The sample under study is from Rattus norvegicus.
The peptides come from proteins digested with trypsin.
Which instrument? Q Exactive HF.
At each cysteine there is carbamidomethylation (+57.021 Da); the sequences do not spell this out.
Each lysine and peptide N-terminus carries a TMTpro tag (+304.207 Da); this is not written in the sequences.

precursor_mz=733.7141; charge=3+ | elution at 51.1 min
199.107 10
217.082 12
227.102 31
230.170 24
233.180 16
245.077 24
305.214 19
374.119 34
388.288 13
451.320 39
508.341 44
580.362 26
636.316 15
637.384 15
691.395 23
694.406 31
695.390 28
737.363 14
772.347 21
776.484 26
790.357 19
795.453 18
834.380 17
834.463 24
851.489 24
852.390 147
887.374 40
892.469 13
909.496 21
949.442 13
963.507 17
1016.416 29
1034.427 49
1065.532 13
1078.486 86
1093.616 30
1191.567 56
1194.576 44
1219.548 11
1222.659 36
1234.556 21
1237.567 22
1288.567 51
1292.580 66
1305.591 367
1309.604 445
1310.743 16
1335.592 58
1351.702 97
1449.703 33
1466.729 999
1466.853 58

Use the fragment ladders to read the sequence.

Given a precursor m/z of 733.7141 and a charge of 3+, the neutral mass equals 2198.120 Da.

We read the y series from the C-terminus, starting from water plus a proton (19.018):
y1 451.320: +432.302 = K(+304.21)
y2 508.341: +57.021 = G
y3 637.384: +129.043 = E
y4 694.406: +57.022 = G
y5 795.453: +101.047 = T
y6 909.496: +114.043 = N
Remainder from the last y ion to MH+: 1289.63 = an unresolved gap

The b ladder begins at 1.007 (a proton) and is read from the N-terminus:
b ion 636.316: +635.309 = an unresolved gap
b ion 737.363: +101.047 = T
b ion 852.390: +115.027 = D
b ion 949.442: +97.052 = P
b ion 1078.486: +129.044 = E
b ion 1191.567: +113.081 = L/I

Across the two ladders, b 1191.567 to the complement of y 909.496: 99.07 = V

So far the sequence reads <635.309>TDPELVNTGEGK, with masses in place of the unread parts. L = Leu or Ile.

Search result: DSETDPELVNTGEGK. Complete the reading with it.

635.309 Da is (+304.21)-DSE, whose residues add up to 635.309.
Its calculated mass is 2198.120 Da, and the precursor gives 2198.120.

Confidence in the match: firm, 99%
Marked peaks: 451.320 -> y1, 508.341 -> y2, 637.384 -> y3, 694.406 -> y4, 795.453 -> y5, 909.496 -> y6, 636.316 -> b3, 737.363 -> b4, 852.390 -> b5, 949.442 -> b6, 1078.486 -> b7, 1191.567 -> b8, 892.469 -> y6-NH3, 834.380 -> b5-H2O, 305.214 -> whole tag